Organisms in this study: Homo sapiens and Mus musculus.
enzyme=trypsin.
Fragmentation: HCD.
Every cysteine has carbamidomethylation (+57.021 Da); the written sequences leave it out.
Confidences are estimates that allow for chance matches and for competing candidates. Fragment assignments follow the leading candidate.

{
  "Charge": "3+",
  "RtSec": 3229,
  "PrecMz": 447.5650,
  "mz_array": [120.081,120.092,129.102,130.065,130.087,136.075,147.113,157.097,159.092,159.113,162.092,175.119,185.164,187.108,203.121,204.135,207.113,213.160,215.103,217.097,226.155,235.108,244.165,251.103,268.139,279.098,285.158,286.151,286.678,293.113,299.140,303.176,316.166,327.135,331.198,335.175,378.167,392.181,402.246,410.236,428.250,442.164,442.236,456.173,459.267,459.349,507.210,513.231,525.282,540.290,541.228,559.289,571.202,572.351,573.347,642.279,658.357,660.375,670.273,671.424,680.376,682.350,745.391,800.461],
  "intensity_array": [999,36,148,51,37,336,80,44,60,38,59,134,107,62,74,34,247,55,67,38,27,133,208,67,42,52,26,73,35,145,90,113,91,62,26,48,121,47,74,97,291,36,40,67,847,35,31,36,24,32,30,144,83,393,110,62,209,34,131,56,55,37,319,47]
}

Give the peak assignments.
imm. Y 136.075; y1 175.119; a2 187.108; b2 215.103; y2-NH3 286.151; y5++ 286.678; y2 303.176; b3 378.167; internal YEV 392.181; y3 402.246; internal DYY 442.164; y4-NH3 442.236; internal YYE 456.173; y4 459.267; a4 513.231; b4 541.228; internal DYYE 571.202; y5 572.351; a5 642.279; b5 670.273; y6 671.424; y7 800.461

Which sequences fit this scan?
VDYYEVLGVQR 99%

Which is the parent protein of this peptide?
DnaJ homolog subfamily B member 6 (DNAJB6, O75190, Homo sapiens), residues 2 to 12; number of other genes with the same peptide: 2.